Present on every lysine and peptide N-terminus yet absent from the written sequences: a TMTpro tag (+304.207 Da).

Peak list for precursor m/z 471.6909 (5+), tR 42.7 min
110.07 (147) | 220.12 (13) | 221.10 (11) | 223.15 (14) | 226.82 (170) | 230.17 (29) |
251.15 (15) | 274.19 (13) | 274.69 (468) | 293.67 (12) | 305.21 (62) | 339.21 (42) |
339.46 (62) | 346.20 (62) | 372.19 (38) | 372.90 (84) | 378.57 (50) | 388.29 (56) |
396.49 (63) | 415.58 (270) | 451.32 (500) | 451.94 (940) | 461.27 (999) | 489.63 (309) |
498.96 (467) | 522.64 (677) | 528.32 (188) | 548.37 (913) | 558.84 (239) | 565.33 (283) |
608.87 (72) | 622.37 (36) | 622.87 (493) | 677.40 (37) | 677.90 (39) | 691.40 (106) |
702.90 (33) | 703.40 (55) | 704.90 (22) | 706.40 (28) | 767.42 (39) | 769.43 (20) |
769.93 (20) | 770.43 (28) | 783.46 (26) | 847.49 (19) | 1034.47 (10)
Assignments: y1 at 451.32 | y2 at 548.37 | y2^2+ at 274.69 | b4^2+ at 558.84 | b4^3+ at 372.90 | b5^2+ at 622.87 | b5^3+ at 415.58 | b6^2+ at 691.40 | b6^3+ at 461.27 | b7^3+ at 498.96 | b8^2+ at 783.46 | b8^3+ at 522.64 | b9^2+ at 847.49 | b9^3+ at 565.33 | int(HL-CO) at 223.15 | int(HL) at 251.15 | int(QLP) at 339.21 | imm. H at 110.07 | intact tag at 305.21
Interpretation: NKHQQHLAQLPK
Conf.: secure
Competing matches: none
Mods: only the fixed ones
Calculated monoisotopic mass: 2353.4164 Da
Backbone bonds with an ion: 8 of 11
Neutral mass: 2353.418 Da

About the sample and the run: Digestion protease: trypsin. Which instrument? Orbitrap Fusion Lumos.